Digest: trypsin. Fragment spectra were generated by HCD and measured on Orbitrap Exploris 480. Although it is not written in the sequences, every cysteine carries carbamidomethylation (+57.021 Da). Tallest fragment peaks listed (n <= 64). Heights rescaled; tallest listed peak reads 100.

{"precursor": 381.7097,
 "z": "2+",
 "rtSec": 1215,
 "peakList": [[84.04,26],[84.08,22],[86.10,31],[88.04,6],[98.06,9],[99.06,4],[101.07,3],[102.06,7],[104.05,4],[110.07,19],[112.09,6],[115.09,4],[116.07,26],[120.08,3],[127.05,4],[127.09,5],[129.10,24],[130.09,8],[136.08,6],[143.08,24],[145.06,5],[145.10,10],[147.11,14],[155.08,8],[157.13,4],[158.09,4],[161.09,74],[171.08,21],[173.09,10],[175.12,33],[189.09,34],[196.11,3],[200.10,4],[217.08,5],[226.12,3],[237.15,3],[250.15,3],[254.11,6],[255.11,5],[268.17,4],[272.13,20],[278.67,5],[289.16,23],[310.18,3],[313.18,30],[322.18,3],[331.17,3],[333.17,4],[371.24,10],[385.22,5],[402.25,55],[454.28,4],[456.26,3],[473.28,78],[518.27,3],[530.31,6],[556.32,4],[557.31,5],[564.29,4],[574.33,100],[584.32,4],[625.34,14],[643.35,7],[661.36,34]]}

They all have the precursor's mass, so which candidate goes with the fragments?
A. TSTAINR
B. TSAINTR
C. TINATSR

It's A: TSTAINR. Matched b and y ions by option: 8 for A, 4 for B and 2 for C.

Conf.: 99%
Peak identities: 86.10 Imm-L/I, 112.09 Imm-R-NH3, 145.10 TA-CO internal, 155.08 TA-H2O internal, 158.09 y1-NH3, 161.09 a2, 171.08 b2-H2O, 173.09 TA internal, 175.12 y1, 189.09 b2, 237.15 y4++, 272.13 y2-NH3, 278.67 y5-H2O++, 289.16 y2, 322.18 y6-H2O++, 385.22 y3-NH3, 402.25 y3, 456.26 y4-NH3, 473.28 y4, 556.32 y5-H2O, 557.31 y5-NH3, 574.33 y5, 643.35 y6-H2O, 661.36 y6